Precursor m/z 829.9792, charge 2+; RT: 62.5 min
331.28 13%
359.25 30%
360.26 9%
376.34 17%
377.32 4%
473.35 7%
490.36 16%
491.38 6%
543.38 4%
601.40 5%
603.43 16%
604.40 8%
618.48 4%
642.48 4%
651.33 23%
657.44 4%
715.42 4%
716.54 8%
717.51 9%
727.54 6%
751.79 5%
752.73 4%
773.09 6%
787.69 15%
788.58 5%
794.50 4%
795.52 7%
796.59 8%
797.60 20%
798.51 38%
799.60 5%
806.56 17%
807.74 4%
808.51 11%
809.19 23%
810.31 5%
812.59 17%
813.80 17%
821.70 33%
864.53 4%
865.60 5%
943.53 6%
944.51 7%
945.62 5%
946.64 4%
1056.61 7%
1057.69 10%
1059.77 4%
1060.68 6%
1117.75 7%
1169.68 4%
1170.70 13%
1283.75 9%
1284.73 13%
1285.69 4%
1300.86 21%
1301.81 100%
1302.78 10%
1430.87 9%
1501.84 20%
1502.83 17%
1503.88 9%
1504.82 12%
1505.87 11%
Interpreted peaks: y1+ = 376.34; y2+ = 490.36; y3+ = 603.43; y4+ = 716.54; y5+ = 787.69; y9+ = 1059.77; y12+ = 1300.86; b1+ = 359.25; b3+ = 543.38; b5+ = 657.44; b9+ = 943.53; b10+ = 1056.61; b11+ = 1169.68; b12+ = 1283.75; a1+ = 331.28; b1+ 13C = 360.26; y1+ 13C = 377.32; y2+ 13C = 491.38; y3+ 13C = 604.40; y5+ 13C = 788.58
Candidate peptides:
#1 (tmt)-EPSGGGGTALLNK(tmt) [confident]
Mods: a TMT 6/10/11-plex tag on the N-terminus and a TMT 6/10/11-plex tag on K13; Formula: C66[13C]8H125N17[15N]2O23; Precursor mass error: +2.0 ppm; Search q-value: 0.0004; Taxon: Homo sapiens; Neutral mass: 1657.944 Da; Stretches of unproven order: P2-S3, G6-T8

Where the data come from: Origin (species): Homo sapiens. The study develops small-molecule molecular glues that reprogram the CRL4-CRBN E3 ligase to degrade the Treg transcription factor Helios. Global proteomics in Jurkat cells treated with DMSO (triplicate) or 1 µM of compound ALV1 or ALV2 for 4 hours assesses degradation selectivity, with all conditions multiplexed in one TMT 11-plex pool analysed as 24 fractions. Digested with trypsin. Note that the data were acquired on Orbitrap Fusion Lumos with CID fragmentation. MS2 resolution: low (0.5 m/z tolerance).